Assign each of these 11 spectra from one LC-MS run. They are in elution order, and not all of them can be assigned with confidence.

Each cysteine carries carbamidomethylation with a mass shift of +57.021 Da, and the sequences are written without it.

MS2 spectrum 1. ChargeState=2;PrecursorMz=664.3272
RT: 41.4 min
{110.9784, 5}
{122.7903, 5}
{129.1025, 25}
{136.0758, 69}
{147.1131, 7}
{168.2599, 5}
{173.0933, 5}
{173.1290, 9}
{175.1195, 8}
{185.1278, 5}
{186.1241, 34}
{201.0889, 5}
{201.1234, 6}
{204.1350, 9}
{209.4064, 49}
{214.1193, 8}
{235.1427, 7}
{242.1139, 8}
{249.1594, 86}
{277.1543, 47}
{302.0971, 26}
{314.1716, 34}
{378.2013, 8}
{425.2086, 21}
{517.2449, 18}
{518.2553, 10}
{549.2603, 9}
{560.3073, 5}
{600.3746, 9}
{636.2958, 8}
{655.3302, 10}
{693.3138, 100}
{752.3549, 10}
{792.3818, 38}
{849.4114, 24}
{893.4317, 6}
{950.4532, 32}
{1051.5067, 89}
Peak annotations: nothing assigned
Candidate: not identified

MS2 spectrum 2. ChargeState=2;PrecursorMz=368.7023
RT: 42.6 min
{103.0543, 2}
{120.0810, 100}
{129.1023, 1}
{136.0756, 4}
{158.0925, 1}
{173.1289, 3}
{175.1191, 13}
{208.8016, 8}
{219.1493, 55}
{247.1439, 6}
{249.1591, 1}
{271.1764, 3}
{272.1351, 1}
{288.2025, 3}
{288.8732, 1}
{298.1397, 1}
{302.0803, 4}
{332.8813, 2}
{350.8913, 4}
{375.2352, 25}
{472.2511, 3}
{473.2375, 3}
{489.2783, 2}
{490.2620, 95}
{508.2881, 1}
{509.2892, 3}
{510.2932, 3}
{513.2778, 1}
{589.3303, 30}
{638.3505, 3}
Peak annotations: immonium F 120.0810; y5 490.2620; a2 219.1493; y6 589.3303; b2 247.1439; y5-NH3 473.2375; y5-H2O 472.2511; y1-H2O 129.1023
Candidate: FVNGATK - tentative

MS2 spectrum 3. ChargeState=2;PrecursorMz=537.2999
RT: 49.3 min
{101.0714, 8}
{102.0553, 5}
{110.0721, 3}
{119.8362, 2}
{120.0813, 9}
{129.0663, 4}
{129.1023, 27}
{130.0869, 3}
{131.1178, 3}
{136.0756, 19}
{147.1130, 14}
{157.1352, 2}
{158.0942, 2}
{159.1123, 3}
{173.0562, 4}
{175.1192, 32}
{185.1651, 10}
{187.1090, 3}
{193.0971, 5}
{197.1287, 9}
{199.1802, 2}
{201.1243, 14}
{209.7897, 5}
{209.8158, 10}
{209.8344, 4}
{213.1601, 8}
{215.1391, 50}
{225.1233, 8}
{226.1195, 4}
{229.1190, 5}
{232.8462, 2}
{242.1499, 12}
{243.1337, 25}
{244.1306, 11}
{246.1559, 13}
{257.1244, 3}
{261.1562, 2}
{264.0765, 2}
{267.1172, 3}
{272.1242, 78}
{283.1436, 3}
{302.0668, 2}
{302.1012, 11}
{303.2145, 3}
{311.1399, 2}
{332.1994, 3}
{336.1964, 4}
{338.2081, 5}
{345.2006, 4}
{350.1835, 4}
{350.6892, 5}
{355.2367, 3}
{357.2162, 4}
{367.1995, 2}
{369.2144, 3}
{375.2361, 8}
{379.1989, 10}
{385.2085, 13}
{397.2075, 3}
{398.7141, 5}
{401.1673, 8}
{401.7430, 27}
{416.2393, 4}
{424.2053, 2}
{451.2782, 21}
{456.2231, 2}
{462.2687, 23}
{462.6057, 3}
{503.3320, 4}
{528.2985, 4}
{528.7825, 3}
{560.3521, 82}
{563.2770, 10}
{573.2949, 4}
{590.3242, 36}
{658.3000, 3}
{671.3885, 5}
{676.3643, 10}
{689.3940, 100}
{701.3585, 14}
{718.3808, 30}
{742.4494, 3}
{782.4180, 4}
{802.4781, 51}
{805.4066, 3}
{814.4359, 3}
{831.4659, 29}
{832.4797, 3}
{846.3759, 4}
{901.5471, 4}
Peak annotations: a2 215.1391; y5 590.3242; y1 175.1192; y6 718.3808; y7 831.4659; b2 243.1337; y4 462.2687; y6-NH3 701.3585; b2-H2O 225.1233; y3 375.2361; immonium Q 101.0714; b3-H2O 338.2081; y6-H2O(2+) 350.6892; a1 102.0553; y7(2+) 416.2393; y5-NH3 573.2949; precursor-H2O(2+) 528.2985; ILQ internal 355.2367; precursor-NH3(2+) 528.7825; y7-NH3 814.4359; y1-NH3 158.0942
Candidate: EILQQSSLR - good

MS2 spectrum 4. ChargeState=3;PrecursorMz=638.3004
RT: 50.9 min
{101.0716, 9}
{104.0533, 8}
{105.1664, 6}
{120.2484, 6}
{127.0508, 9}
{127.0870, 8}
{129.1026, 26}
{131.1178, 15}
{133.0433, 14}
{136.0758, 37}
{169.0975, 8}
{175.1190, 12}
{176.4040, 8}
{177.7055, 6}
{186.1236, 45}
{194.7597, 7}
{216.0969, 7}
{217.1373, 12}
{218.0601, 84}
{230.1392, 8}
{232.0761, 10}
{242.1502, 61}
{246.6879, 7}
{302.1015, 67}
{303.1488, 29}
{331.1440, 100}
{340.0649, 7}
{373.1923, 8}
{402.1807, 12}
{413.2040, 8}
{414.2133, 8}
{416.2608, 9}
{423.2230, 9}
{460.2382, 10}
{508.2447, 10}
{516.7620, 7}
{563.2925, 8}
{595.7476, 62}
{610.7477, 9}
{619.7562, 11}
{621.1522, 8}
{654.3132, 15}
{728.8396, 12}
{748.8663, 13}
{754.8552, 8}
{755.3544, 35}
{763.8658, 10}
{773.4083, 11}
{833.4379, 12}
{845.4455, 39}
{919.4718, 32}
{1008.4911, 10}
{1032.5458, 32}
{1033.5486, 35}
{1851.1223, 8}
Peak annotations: nothing assigned
Candidate: unknown

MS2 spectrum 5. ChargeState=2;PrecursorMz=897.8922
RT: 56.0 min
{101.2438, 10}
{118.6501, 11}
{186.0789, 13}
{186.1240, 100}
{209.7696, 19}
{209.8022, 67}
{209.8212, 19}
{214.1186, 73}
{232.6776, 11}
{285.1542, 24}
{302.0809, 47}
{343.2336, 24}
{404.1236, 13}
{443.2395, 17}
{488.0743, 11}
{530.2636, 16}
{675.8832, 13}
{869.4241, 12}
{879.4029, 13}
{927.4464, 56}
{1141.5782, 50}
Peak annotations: nothing assigned
Candidate: no peptide assigned

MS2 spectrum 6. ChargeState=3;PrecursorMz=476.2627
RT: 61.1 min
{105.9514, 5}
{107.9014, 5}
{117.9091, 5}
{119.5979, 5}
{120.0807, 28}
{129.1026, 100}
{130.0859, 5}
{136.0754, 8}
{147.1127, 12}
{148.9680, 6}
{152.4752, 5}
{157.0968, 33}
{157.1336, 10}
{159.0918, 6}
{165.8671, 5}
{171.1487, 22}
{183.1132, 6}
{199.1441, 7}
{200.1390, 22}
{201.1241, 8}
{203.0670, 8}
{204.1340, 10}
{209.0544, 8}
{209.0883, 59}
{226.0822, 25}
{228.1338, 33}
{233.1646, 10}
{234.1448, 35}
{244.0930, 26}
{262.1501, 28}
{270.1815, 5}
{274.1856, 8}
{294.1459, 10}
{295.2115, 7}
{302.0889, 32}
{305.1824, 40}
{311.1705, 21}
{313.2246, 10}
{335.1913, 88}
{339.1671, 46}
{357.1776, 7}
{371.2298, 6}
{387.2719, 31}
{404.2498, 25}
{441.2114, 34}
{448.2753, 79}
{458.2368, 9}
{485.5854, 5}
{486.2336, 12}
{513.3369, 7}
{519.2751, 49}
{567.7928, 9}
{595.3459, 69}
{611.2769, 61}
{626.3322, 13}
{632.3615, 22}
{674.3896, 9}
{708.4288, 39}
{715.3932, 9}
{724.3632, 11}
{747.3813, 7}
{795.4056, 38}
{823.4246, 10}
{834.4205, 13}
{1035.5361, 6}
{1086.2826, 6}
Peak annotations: nothing assigned
Candidate: unassigned

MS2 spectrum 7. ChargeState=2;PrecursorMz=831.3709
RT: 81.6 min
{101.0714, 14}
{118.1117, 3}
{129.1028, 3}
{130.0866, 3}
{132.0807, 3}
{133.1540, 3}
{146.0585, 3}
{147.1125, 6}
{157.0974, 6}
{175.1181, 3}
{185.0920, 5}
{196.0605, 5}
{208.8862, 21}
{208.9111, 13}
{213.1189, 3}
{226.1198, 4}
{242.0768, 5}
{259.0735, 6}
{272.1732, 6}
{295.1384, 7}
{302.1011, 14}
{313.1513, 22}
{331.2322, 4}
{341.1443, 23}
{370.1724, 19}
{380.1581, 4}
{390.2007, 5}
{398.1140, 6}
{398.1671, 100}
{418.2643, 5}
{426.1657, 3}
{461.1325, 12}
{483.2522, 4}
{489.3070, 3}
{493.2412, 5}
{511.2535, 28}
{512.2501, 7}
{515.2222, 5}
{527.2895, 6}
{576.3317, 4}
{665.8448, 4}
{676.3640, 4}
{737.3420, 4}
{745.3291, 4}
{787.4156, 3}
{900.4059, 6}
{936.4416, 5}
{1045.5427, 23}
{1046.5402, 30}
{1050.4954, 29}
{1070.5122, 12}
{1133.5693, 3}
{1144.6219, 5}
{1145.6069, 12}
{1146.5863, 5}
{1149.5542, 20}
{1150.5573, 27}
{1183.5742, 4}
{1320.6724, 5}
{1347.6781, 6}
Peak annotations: y9 1070.5122; b4-H2O 461.1325; y7 900.4059; b2-H2O 259.0735; y1 147.1125; y3 390.2007; y6 737.3420; y1-NH3 130.0866; y1-H2O 129.1028
Candidate: EM[Oxidation]SDLGLYEFANEK - good

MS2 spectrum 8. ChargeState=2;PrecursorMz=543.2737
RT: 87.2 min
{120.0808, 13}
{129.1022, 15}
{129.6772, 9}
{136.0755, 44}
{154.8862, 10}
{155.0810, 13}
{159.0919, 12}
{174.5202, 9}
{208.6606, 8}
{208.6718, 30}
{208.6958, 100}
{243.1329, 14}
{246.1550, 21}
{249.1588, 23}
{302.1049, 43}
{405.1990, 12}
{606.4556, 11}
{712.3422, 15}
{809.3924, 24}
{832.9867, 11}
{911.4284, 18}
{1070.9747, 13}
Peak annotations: immonium Y 136.0755; y7 809.3924; a2 249.1588; y2 246.1550; b8 911.4284; y6 712.3422; immonium F 120.0808; y7(2+) 405.1990
Candidate: YLPGFFDAR - fair

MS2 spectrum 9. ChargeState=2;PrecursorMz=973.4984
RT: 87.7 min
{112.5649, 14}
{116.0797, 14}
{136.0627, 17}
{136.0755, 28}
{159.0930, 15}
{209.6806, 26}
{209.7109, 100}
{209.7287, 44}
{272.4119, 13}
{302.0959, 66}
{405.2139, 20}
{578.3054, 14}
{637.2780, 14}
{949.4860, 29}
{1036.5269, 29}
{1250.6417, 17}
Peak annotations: y10 1036.5269; y9 949.4860; immonium Y 136.0755; b4 405.2139; y12 1250.6417
Candidate: LAYGYQTISPSFEGVVSK - tentative

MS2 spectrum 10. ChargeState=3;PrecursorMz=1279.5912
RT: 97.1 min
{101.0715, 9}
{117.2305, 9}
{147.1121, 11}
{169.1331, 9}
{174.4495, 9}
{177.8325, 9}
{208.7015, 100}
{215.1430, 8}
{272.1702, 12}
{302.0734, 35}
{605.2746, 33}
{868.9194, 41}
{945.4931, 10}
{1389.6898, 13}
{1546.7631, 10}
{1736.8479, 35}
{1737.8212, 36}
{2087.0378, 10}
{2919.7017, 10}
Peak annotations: nothing assigned
Candidate: unidentified

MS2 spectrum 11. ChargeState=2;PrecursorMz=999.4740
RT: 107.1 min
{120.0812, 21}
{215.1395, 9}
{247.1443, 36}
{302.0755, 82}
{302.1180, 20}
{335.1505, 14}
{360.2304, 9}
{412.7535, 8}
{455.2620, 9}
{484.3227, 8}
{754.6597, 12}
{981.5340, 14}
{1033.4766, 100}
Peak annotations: y8 1033.4766; b2 247.1443; immonium F 120.0812; y2 335.1505; b3 360.2304
Candidate: FVLFTNGGEPPELFDCR - good

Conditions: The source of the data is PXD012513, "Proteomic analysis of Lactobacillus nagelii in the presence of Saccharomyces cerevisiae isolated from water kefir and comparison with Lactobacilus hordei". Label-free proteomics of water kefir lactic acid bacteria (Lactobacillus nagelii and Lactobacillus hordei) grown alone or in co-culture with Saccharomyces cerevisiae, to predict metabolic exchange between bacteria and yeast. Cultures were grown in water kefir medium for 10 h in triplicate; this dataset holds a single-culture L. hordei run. Cultures TCA-precipitated, acetone washed, urea lysis with glass-bead disruption, DTT reduction, chloroacetamide alkylation, trypsin digestion, C18 desalting; nanoLC C18 120 min gradient on Q Exactive HF, data-dependent HCD, label-free. For digestion, trypsin was used. Instrument: Q Exactive HF; fragmentation: HCD.